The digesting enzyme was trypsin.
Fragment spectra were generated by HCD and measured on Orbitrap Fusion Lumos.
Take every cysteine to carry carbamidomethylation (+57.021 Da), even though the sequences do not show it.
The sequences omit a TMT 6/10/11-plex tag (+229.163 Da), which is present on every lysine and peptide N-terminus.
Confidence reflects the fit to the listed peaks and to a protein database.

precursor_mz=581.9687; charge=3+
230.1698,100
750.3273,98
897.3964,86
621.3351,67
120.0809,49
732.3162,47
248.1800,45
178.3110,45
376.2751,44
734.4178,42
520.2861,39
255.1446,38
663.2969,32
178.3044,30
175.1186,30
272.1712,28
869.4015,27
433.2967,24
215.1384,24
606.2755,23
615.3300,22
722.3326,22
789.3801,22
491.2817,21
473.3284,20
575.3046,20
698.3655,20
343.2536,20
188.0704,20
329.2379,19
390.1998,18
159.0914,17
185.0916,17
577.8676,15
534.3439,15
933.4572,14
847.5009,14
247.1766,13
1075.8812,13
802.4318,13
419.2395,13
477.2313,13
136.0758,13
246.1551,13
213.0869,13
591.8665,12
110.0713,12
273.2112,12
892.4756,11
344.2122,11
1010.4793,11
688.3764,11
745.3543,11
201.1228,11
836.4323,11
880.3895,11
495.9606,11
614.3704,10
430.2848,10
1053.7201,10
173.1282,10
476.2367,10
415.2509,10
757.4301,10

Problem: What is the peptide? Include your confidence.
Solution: CSEGSFLLTTFPR
Assignment confidence: 99%

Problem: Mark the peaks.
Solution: {"120.0809": "imm F", "175.1186": "y1", "215.1384": "LT internal", "230.1698": "tag ion", "255.1446": "y2-NH3", "272.1712": "y2", "390.1998": "b1", "415.2509": "y7-H2O²⁺", "419.2395": "y3", "477.2313": "b2", "520.2861": "y4", "606.2755": "b3", "621.3351": "y5", "663.2969": "b4", "722.3326": "a5", "732.3162": "b5-H2O", "734.4178": "y6", "750.3273": "b5", "847.5009": "y7", "869.4015": "a6", "897.3964": "b6", "1010.4793": "b7"}